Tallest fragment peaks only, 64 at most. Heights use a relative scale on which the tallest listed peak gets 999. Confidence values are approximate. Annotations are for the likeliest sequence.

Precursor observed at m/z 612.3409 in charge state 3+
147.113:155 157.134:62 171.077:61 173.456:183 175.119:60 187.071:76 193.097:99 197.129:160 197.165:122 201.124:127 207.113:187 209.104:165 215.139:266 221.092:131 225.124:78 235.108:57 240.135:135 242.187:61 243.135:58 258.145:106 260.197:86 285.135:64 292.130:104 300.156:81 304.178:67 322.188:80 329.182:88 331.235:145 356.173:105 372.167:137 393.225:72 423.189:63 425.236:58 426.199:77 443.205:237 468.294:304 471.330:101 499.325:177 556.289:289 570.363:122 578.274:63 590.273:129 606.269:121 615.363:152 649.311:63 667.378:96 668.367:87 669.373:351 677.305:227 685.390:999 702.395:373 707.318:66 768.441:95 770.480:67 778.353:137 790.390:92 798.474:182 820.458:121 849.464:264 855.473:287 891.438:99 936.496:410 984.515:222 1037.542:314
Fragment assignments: 147.113: y1 | 260.197: y2 | 331.235: y3 | 468.294: y4 | 615.363: y5 | 702.395: y6 | 849.464: y7 | 425.236: y7^2 | 936.496: y8 | 1037.542: y9 | 242.187: b2 | 499.325: b5 | 570.363: b6 | 685.390: b7 | 798.474: b8 | 667.378: b7-18 | 668.367: b7-17 | 471.330: a5 | 770.480: a8 | 187.071: int(AD) | 197.129: int(IT-18) | 201.124: int(SI) | 207.113: int(SF-28) | 209.104: int(HA) | 215.139: int(IT) | 235.108: int(SF) | 240.135: int(IGS-18) | 258.145: int(IGS) | 285.135: int(FH) | 300.156: int(IAD) | 322.188: int(HAI) | 329.182: int(GSIA) | 356.173: int(FHA) | 372.167: int(SFH) | 423.189: int(TSFS) | 443.205: int(SFHA)
Peptide call: KIGSIADITSFSFHAIK, probability 0.99
Mods: none
Chemical formula: C85H135N21O24
Theoretical neutral mass: 1833.9989 Da
Mass error: +1.1 ppm
Share of listed intensity explained: 64%
Bonds covered: 13 of 16
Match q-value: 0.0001
Source protein: DegT/DnrJ/EryC1/StrS aminotransferase family protein (HMPREF0397_1958, D5RFH3)
Organism: Fusobacterium nucleatum
Residues the ladder does not order: K1-I2, G3-I5

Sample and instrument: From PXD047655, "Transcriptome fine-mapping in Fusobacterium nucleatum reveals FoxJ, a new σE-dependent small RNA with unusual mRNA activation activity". The sample analysed here came from Fusobacterium nucleatum subsp. nucleatum ATCC 23726. Experimental condition: strain: ATCC 23726; material: cells; genome: NZ_CP028109.1. enzyme=trypsin. The mass spectrometer used was Orbitrap Fusion, with HCD as the fragmentation method.